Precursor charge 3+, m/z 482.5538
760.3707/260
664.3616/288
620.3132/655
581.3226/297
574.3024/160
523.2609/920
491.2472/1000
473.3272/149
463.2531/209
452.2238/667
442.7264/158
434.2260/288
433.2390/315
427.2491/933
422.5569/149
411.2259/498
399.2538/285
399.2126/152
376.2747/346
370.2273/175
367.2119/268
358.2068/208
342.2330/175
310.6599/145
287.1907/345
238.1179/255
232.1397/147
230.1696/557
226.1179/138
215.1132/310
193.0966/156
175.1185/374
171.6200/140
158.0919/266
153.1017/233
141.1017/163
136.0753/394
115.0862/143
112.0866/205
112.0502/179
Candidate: (+229.16)-GM(+15.99)GPGT(+79.97)PAGYGR
Confidence in the match: 99%
Modifications: a TMT 6/10/11-plex tag on the N-terminus, oxidation on M2 and phosphorylation on T6
Molecular formula: C55[13C]4H94N16[15N]O21PS
Error: +1.6 ppm
From protein: Splicing factor, proline- and glutamine-rich (SFPQ, P23246)
Order taken from the database: P4-T6, G9-Y10
Annotated peaks:
760.3707/260 y_8-98
664.3616/288 none
620.3132/655 y_6
581.3226/297 b_5-64
574.3024/160 none
523.2609/920 y_5
491.2472/1000 b_3
473.3272/149 none
463.2531/209 a_3
452.2238/667 y_4
442.7264/158 none
434.2260/288 b_2
433.2390/315 none
427.2491/933 b_3-64
422.5569/149 none
411.2259/498 none
399.2538/285 none
399.2126/152 none
376.2747/346 none
370.2273/175 b_2-64
367.2119/268 none
358.2068/208 none
342.2330/175 none
310.6599/145 y_6^2
287.1907/345 b_1
238.1179/255 none
232.1397/147 y_2
230.1696/557 whole tag
226.1179/138 PAG internal
215.1132/310 y_2-17
193.0966/156 none
175.1185/374 y_1
171.6200/140 none
158.0919/266 y_1-17
153.1017/233 none
141.1017/163 none
136.0753/394 Imm-Y
115.0862/143 none
112.0866/205 Imm-R-17
112.0502/179 none

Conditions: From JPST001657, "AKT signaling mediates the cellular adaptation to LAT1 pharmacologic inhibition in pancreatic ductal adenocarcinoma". The sample under study is from Homo sapiens. Cleavage enzyme: trypsin. The spectra were recorded on Q Exactive.